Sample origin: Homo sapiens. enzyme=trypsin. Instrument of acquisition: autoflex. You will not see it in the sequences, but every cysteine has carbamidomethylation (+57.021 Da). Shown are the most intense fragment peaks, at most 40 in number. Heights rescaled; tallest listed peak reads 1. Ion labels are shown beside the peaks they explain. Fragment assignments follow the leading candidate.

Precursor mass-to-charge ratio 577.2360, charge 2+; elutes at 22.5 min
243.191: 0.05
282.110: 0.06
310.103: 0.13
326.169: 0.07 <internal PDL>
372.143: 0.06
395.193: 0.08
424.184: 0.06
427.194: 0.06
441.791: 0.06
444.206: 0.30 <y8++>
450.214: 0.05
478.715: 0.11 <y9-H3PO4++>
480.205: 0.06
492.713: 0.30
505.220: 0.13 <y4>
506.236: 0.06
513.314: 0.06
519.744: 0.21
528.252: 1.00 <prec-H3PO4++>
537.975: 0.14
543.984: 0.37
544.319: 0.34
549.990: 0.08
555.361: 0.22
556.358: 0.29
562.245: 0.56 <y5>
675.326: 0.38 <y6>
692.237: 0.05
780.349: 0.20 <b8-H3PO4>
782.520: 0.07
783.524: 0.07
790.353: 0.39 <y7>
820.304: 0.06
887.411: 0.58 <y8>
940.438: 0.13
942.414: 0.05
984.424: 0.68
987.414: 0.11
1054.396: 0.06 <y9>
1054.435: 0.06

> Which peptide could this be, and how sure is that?
1. VS(ph)PDLGNDEK (0.99)

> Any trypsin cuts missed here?
Count: 0.